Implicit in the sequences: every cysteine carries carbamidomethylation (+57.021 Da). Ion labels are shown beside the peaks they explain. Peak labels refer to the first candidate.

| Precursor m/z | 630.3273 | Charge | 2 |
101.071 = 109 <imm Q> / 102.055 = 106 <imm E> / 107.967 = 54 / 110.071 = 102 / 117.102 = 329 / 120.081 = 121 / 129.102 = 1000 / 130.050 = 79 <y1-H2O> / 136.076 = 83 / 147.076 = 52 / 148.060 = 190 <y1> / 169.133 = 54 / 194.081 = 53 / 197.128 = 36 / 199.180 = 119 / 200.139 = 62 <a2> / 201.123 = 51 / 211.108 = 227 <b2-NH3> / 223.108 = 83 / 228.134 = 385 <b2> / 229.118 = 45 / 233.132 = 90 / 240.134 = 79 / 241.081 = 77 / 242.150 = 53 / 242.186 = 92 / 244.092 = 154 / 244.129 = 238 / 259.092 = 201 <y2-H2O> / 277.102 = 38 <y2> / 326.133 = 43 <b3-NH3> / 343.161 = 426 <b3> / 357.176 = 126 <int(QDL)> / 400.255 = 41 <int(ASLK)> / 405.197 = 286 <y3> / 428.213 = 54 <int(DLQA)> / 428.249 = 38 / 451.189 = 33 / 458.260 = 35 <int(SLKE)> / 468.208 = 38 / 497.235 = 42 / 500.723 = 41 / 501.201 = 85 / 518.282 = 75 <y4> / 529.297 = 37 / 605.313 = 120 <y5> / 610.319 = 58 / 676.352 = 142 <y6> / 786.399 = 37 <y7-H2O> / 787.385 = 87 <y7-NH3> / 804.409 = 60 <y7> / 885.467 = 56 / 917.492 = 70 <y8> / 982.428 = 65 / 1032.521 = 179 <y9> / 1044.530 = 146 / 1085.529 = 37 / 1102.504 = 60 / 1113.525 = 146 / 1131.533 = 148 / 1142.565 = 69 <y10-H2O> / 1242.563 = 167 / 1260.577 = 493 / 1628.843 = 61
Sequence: VQDLQASLKEE
Match confidence: secure, 99%
PTMs: none | Molecular formula: C53H90N14O21 | Theoretical neutral mass: 1258.6405 Da | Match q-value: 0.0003 | Protein match: Early endosome antigen 1 (EEA1, Q15075) | Organism: Homo sapiens

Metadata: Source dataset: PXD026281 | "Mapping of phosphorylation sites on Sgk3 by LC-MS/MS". The sample is from Homo sapiens. The study maps phosphorylation sites on recombinant human Sgk3 kinase purified from two expression hosts, insect Sf9 cells and human HEK 293T cells, to check stimulation loop, turn motif and hydrophobic motif phosphorylation. Each purified protein was digested with GluC and analysed by LC-MS/MS. Sample details: strain: HEK 293T cells (expression host); material: purified recombinant Sgk3 protein; extract: GluC digest. Proteins were digested with Glu-C. MS instrument: Q Exactive. Where isotope peaks gave a fragment's charge, it was converted to its singly charged m/z.